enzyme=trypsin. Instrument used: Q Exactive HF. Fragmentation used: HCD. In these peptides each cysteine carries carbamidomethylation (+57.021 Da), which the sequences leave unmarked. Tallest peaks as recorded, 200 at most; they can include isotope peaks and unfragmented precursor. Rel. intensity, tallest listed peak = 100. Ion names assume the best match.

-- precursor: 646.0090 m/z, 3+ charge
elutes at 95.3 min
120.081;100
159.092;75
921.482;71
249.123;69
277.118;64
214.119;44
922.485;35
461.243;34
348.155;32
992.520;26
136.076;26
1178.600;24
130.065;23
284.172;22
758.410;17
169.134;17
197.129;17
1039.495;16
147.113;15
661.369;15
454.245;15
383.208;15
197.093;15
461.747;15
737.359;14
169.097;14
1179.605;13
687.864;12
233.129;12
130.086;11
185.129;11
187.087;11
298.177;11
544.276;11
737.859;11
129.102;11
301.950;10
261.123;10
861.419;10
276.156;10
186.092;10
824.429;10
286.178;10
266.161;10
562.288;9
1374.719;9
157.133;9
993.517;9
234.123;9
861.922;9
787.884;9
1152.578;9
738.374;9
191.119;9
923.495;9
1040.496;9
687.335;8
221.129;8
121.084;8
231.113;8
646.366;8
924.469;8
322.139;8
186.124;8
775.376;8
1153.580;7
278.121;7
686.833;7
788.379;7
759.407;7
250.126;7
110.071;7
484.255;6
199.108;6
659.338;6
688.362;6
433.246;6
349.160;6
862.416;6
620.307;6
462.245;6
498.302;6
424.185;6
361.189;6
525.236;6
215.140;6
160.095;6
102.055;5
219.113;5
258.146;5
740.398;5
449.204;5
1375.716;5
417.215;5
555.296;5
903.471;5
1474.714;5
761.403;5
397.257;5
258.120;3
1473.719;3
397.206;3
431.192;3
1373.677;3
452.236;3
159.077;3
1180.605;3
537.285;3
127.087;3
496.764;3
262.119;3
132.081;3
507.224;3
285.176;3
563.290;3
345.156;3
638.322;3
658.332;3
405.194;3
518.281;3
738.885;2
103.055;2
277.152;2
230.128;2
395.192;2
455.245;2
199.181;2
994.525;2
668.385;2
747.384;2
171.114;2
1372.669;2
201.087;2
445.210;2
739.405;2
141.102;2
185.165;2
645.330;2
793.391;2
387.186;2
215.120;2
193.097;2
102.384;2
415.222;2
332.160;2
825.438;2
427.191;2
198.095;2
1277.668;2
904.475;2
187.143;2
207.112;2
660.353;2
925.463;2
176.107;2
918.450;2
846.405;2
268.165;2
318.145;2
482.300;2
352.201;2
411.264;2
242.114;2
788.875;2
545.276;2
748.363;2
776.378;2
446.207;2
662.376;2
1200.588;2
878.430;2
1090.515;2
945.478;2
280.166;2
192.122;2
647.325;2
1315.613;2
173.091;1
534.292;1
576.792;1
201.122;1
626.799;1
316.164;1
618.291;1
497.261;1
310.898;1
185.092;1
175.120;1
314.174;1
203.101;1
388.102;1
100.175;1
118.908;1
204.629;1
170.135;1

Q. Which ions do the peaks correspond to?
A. y1 = 147.113 | y2 = 284.172 | y3 = 397.257 | y4 = 498.302 | y5 = 661.369 | y6 = 824.429 | y7 = 921.482 | y8 = 992.520 | y8 2+ = 496.764 | y9 = 1178.600 | y10 = 1277.668 | y11 = 1374.719 | y11 2+ = 687.864 | b2 = 277.118 | b3 = 348.155 | b4 = 461.243 | b5 = 562.288 | b6 = 659.338 | b7 = 758.410 | y1-H2O = 129.102 | y1-NH3 = 130.086 | y2-H2O = 266.161 | y7-H2O = 903.471 | y7-H2O 2+ = 452.236 | b5-H2O = 544.276 | b7-H2O = 740.398 | a2 = 249.123 | a4 = 433.246 | a5 = 534.292 | int AP-CO = 141.102 | int AI-CO = 157.133 | int AP = 169.097 | int PV-CO = 169.134 | int TP-CO = 171.114 | int EA-CO = 173.091 | int AI = 185.129 | int IT-CO = 187.143 | int PV = 197.129 | int TP = 199.108 | int EA = 201.087 | int IT = 215.140 | int PY-CO = 233.129 | int PY = 261.123 | int AIT-H2O = 268.165 | int TPV-H2O = 280.166 | int AIT = 286.178 | int TPV = 298.177 | int EAI = 314.174 | int APY = 332.160 | int TIH = 352.201 | int PVW = 383.208 | int EAIT = 415.222 | int PYY = 424.185 | int PVWA = 454.245 | int TPVW = 484.255 | int PYYT = 525.236 | int PYYTI = 638.322 | int PYYTIH = 775.376 | imm. E = 102.055 | imm. H = 110.071 | imm. F = 120.081 | imm. Y = 136.076 | imm. W = 159.092 | imm. F isotope = 121.084 | imm. W isotope = 160.095 | int PV-CO isotope = 170.135 | a2 isotope = 250.126 | b2 isotope = 278.121 | y2 isotope = 285.176 | b3 isotope = 349.160 | int PVWA isotope = 455.245 | b4 isotope = 462.245 | y8 2+ isotope = 497.261 | b5-H2O isotope = 545.276 | b5 isotope = 563.290 | y5 isotope = 662.376 | y11 2+ isotope = 688.362 | b7 isotope = 759.407 | int PYYTIH isotope = 776.378 | y6 isotope = 825.438 | y7-H2O isotope = 904.475 | y7 isotope = 922.485 | y7 2nd isotope = 923.495 | y8 isotope = 993.517 | y8 2nd isotope = 994.525 | y9 isotope = 1179.605 | y9 2nd isotope = 1180.605 | y11 isotope = 1375.716

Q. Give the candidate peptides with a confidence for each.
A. FEAITPVWAPYYTIHK
Est. probability: 90%
Looks chimeric with: VNFTTGYIDYDKLEEK (3+), giving b2 = 214.119 | y2 = 276.156 | b3 = 361.189 | y4 = 518.281 | b6 = 620.307 | y6 = 761.403 | y7 = 924.469 | y8 = 1039.495 | y9 = 1152.578 | y11 = 1372.669 | y12 = 1473.719